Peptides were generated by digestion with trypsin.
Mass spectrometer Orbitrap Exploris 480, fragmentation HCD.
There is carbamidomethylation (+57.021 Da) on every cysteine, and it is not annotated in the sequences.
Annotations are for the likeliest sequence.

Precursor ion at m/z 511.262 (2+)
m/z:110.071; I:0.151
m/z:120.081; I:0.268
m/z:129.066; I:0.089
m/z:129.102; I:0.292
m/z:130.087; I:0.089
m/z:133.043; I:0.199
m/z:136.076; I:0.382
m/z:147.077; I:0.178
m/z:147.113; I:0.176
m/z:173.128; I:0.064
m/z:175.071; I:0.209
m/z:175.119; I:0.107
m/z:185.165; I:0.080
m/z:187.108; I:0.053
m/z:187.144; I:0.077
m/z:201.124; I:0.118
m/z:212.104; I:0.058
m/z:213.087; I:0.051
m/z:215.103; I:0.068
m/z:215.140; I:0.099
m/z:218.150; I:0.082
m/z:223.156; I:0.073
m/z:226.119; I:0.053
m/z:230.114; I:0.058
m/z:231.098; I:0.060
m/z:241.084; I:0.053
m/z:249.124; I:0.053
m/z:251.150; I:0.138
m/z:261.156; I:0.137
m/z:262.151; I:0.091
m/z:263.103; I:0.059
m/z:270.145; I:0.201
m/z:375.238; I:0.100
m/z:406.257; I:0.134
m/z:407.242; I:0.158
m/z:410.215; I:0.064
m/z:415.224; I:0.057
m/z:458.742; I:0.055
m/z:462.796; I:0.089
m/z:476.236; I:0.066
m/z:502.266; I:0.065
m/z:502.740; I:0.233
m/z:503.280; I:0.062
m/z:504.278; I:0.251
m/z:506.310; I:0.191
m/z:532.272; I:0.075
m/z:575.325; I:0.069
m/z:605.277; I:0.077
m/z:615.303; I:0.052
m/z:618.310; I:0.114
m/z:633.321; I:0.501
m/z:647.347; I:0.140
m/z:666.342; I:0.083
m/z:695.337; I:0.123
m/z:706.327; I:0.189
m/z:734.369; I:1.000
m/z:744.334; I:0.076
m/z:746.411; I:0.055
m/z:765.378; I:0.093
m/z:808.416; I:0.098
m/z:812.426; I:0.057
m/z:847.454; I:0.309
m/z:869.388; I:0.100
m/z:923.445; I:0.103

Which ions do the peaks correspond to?
175.119 y1+ +R, 262.151 y2+ +S, 375.238 y3+ +I, 504.278 y4+ +E, 633.321 y5+ +E, 734.369 y6+ +T, 847.454 y7+ +L, 175.071 b2+ +SS, 415.224 y7-H2O++, 458.742 y8-H2O++, 270.145 b3-H2O+, 147.077 a2+

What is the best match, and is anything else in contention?
1. SSLTEEISR (near certain, 99%)

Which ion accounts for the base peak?
That peak, m/z 734.369, is y6+: the last 6 residues (TEEISR), charge 1+.

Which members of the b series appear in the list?
b2.

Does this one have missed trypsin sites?
Zero missed sites.